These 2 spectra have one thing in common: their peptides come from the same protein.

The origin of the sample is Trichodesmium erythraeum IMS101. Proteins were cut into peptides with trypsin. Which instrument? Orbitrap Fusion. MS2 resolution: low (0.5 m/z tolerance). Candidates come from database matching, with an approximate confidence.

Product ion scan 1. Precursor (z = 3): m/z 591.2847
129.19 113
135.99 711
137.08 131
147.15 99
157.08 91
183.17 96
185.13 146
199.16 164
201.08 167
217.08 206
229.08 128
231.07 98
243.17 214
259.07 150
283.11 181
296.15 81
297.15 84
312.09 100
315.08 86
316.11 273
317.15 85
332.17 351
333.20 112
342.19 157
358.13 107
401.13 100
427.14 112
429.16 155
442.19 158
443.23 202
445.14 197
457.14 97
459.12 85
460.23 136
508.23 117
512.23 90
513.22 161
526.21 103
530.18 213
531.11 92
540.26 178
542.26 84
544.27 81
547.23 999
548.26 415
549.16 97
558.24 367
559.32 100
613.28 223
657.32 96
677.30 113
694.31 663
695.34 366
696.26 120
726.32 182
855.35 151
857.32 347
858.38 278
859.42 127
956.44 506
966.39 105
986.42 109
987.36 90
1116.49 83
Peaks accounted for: 147.15 (y1 +K); 332.17 (y3 +GQ); 460.23 (y4 +Q); 547.23 (y5 +S); 694.31 (y6 +F); 857.32 (y7 +Y); 986.42 (y8 +E); 217.08 (b2 +TD); 316.11 (b3 +V); 657.32 (b6 +LEV); 613.28 (b10++); 442.19 (y4-H2O); 443.23 (y4-NH3); 677.30 (y6-NH3); 429.16 (b4 or y7++); 558.24 (b5 or y9++); 135.99 (immonium Y); 548.26 (y5 13C); 695.34 (y6 13C)
Candidates: {"TDVLEVEEYFSQGQK": 0.99}

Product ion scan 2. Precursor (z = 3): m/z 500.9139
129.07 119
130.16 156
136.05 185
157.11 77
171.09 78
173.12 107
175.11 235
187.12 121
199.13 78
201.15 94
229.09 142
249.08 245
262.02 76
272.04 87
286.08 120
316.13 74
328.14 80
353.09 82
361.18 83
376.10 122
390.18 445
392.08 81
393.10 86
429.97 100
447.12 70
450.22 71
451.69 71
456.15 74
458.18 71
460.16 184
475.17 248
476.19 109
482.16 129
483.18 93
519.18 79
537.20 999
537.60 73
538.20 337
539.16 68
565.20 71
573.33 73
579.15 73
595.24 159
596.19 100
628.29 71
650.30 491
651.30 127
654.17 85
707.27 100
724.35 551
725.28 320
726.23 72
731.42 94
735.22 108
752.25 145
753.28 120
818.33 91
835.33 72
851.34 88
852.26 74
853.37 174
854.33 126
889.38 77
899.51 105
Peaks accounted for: 175.11 (y1 +R); 390.18 (y3 +SQ); 537.20 (y4 +F); 650.30 (y5 +I); 262.02 (b2 +NM(ox)); 376.10 (b3 +N); 475.17 (b4 +V); 752.25 (b7 +YGG); 851.34 (b8 +V); 157.11 (y1-H2O); 286.08 (y2-NH3); 519.18 (y4-H2O); 731.42 (y6-H2O); 458.18 (b4-NH3); 136.05 (immonium Y); 476.19 (b4 13C); 651.30 (y5 13C)
Candidates: {"NM(ox)NVYGGVIFSQR": 0.99}

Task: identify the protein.
Adenylosuccinate lyase (Tery_4169, Q10X49).

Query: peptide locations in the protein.
TDVLEVEEYFSQGQK (246-260), NMNVYGGVIFSQR (344-356).

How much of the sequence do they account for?
Residue count: 28 covered of 431 total (6%).